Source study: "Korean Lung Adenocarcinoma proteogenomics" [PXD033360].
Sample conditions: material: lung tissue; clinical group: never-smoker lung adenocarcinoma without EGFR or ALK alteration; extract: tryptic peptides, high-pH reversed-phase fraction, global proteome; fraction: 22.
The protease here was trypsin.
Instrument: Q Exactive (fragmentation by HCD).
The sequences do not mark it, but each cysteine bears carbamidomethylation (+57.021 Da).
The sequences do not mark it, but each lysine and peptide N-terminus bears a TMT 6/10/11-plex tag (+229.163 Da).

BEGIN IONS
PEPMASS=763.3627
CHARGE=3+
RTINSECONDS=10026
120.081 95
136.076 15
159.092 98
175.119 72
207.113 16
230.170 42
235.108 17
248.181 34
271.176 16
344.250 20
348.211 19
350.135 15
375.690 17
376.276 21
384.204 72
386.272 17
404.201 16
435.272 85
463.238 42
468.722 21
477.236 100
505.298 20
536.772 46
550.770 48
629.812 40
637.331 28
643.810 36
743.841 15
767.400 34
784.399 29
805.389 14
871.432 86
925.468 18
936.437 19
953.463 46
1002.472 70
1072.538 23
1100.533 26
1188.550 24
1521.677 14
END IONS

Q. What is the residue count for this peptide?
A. Its length is 16 residues.

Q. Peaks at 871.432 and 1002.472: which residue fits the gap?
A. The peaks are 131.040 apart, matching methionine (M) with residue mass 131.040.

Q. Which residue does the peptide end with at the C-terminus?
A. Arginine (R)

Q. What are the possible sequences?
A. RHEDGEFWMSFSDFLR (prob. 99%)

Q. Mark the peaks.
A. 175.119 y1, 435.272 y3, 637.331 y5, 784.399 y6, 871.432 y7, 1002.472 y8, 1188.550 y9, 1521.677 y12, 386.272 b1, 767.400 b4, 384.204 b4(2+), 953.463 b6, 477.236 b6(2+), 1100.533 b7, 550.770 b7(2+), 643.810 b8(2+), 271.176 y2-17, 375.690 b4-17(2+), 404.201 b5-17(2+), 936.437 b6-17, 468.722 b6-17(2+), 743.841 b10-18(2+), 925.468 a6, 1072.538 a7, 207.113 int(SF-28), 235.108 int(SF), 350.135 int(FSD), 120.081 immonium F, 159.092 immonium W, 230.170 tag ion

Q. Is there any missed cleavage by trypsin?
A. 1, on the C-terminal side of R1.

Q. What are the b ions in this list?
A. b1, b4, b6, b7 and b8.